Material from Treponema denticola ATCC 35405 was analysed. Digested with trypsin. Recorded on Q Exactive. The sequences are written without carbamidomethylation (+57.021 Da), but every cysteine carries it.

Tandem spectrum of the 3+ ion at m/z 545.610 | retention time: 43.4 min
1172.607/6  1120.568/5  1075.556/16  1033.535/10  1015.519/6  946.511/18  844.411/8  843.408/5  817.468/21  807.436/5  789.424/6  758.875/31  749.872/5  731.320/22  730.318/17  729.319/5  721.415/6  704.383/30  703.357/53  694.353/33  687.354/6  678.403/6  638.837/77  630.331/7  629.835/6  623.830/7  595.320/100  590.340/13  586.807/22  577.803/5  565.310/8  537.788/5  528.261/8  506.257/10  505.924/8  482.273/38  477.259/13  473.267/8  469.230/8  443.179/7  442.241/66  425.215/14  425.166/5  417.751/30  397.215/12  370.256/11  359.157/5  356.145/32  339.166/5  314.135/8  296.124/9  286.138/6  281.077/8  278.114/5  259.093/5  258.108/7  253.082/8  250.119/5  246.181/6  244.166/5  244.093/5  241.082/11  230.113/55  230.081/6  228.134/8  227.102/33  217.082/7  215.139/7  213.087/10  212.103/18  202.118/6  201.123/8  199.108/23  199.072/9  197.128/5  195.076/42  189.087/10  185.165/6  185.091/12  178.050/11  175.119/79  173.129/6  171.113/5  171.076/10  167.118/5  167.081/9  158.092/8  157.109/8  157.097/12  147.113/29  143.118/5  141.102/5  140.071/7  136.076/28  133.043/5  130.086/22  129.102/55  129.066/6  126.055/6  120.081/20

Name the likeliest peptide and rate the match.
TQESPEELNLYRR - 99%

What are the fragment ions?
595.32 y9 2+, 175.12 y1, 638.84 y10 2+, 230.11 b2, 703.36 y11 2+, 482.27 y7 2+, 694.35 y11-H2O 2+, 227.10 int(PE), 356.15 int(PEE), 758.88 y12-NH3 2+, 417.75 y6 2+, 704.38 y5-NH3, 136.08 imm. Y, 199.11 int(PE-CO), 586.81 y9-NH3 2+, 817.47 y6-NH3, 946.51 y7-NH3, 212.10 b2-H2O, 1075.56 y8-NH3, 477.26 y3-NH3, 590.34 y4-NH3, 157.10 int(SP-CO), 185.09 int(SP), 241.08 int(EE-H2O), 213.09 b2-NH3, 189.09 int(ES-CO), 167.08 int(SP-H2O), 296.12 int(ESP-H2O), 199.07 int(ES-H2O), 228.13 int(LN), 158.09 y1-NH3, 469.23 int(PEEL), 473.27 y7-H2O 2+, 314.14 int(ESP), 157.11 y1-H2O, 443.18 int(ESPE), 217.08 int(ES), 258.11 int(QE), 629.84 y10-H2O 2+, 202.12 a2, 721.42 y5, 1172.61 y9-NH3, 359.16 b3, 259.09 int(EE), 537.79 y8-H2O 2+

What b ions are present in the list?
b2 and b3.

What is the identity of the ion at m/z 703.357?
The ion y11 2+ accounts for m/z 703.357: the last 11 residues (ESPEELNLYRR), charge 2+.